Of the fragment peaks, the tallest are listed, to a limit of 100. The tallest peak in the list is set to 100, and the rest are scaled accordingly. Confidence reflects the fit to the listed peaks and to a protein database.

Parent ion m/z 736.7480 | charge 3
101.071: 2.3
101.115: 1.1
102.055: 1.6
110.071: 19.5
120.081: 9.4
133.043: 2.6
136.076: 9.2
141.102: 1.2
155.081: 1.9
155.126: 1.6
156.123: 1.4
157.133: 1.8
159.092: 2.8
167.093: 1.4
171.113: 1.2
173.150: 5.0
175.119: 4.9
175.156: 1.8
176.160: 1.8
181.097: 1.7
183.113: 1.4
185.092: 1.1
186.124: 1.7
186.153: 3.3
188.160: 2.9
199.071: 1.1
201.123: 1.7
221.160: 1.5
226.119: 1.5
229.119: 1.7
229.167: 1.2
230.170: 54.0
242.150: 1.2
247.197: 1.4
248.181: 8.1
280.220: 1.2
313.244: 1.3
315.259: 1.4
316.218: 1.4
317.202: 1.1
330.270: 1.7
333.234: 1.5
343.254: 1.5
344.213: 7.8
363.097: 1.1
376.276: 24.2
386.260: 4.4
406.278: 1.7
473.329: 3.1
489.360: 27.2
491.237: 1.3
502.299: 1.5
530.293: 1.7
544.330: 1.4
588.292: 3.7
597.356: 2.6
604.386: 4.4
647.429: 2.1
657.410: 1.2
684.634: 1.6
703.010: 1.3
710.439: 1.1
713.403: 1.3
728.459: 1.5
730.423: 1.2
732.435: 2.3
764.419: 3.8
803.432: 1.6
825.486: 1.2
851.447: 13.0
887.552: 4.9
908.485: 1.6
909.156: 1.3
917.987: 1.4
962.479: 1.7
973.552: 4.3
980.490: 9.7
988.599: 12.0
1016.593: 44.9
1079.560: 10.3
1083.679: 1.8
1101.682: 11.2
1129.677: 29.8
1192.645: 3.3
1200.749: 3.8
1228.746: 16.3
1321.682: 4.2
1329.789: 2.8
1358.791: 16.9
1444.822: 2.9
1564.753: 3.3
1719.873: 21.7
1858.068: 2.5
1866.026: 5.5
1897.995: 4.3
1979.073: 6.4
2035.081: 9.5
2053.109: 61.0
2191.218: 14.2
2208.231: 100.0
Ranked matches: {"[TMT6plex]-NWK[TMT6plex]EIVESC[Carbamidomethyl]DLK[TMT6plex]": 0.99}
Elemental formula: C90[13C]12H165N20[15N]3O28S
Calculated mass: 2207.2229 Da
Error: -0.3 ppm
Bond coverage: 11 of 11
Precursor neutral mass: 2207.222 Da
Identified fragments: 376.276 = y1, 489.360 = y2, 604.386 = y3, 764.419 = y4, 851.447 = y5, 980.490 = y6, 1079.560 = y7, 1192.645 = y8, 1321.682 = y9, 344.213 = b1, 530.293 = b2, 887.552 = b3, 1016.593 = b4, 1129.677 = b5, 1228.746 = b6, 1444.822 = b8, 1719.873 = b10, 962.479 = y6-H2O, 316.218 = a1, 502.299 = a2, 988.599 = a4, 1101.682 = a5, 1200.749 = a6, 2208.231 = precursor, 363.097 = int SC[Carbamidomethyl]D, 102.055 = imm. E, 133.043 = imm. C(cam), 159.092 = imm. W, 230.170 = tag ion

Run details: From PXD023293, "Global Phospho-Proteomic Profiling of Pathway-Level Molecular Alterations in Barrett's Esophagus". The sample was obtained from Homo sapiens. Experimental condition: material: esophageal biopsy; multiplexed: Barrett's esophagus, paired adjacent normal and non-Barrett's control biopsies. Protease used: trypsin. Data were collected on Q Exactive HF-X. Fragments with a clear isotope pattern were recalculated as singly charged ions.